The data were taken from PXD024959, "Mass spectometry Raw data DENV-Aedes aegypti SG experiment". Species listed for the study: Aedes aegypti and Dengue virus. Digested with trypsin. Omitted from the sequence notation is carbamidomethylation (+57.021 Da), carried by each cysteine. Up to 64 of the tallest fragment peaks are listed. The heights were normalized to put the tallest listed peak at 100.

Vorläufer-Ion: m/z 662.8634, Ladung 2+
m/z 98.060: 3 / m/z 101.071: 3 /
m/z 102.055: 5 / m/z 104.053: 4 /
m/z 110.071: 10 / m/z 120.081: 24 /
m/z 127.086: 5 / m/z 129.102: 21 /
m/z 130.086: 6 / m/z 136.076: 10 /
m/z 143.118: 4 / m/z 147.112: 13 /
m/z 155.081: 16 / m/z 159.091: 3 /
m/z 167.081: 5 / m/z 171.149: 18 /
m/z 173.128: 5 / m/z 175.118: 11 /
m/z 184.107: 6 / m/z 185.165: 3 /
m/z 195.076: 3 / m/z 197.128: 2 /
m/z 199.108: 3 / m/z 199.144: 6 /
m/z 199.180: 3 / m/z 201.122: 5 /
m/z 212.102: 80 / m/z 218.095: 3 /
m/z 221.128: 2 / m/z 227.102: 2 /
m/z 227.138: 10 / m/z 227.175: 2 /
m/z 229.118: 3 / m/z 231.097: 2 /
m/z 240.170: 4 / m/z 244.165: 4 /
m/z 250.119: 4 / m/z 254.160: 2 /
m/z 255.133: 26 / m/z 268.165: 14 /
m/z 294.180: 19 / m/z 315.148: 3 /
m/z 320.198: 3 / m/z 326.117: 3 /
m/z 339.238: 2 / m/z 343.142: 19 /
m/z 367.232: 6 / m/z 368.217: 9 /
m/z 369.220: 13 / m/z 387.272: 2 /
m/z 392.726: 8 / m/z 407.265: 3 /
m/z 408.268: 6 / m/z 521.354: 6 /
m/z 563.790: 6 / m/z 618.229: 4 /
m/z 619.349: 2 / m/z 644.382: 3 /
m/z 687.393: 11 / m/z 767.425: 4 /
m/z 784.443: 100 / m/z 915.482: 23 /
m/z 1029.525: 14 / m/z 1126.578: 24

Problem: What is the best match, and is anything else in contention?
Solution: VVPNMPGGWLVR (99%)

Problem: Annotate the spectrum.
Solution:
- y1, 175.118
- y3, 387.272
- y6, 687.393
- y7, 784.443
- y7²⁺, 392.726
- y8, 915.482
- y9, 1029.525
- y10, 1126.578
- y10²⁺, 563.790
- b2, 199.144
- a2, 171.149
- int(PGG), 212.102
- int(PNM), 343.142
- Imm-M, 104.053
- Imm-W, 159.091

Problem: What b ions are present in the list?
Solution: b2.